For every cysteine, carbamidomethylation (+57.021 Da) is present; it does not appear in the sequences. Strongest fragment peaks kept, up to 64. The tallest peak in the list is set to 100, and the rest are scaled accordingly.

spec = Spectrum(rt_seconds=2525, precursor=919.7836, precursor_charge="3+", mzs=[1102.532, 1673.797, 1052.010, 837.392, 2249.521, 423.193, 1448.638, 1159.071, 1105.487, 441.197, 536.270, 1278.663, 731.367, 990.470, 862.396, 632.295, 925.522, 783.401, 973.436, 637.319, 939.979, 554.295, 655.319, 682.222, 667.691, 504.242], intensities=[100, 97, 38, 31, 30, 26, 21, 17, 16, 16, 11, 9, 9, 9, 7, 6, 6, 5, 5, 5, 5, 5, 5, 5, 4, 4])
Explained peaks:
* 504.242 = y4
* 632.295 = y5
* 731.367 = y6
* 862.396 = y7
* 990.470 = y8
* 1105.487 = y9
* 1448.638 = y12
* 1673.797 = y14
* 837.392 = y14^2
* 1052.010 = y19^2
* 1102.532 = y20^2
* 1159.071 = y21^2
* 441.197 = b4
* 655.319 = b6
* 783.401 = b8
* 973.436 = y8-NH3
* 423.193 = b4-H2O
* 536.270 = b5-H2O
* 637.319 = b6-H2O
Top hit: (pyro)-QDITITGASTLPKDEVDQMVQEAER (99%)
PTMs: cyclisation to pyroglutamate on the N-terminus
Calculated mass: 2756.3175 Da
Precursor error: +4.2 ppm
Share of listed intensity explained: 87%
Backbone bonds with an ion: 12 of 24
Precursor neutral mass: 2756.329 Da
Stretches of unproven order: Q1-T4, G7-A8, S9-L11, P12-K13, D14-V16, E22-R25

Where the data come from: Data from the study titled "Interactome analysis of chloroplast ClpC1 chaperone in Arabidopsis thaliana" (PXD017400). The sample material stems from Arabidopsis thaliana. The sample: material: rosette leaf, StrepTactin affinity eluate. Protease used: trypsin. MS/MS acquired on Q Exactive.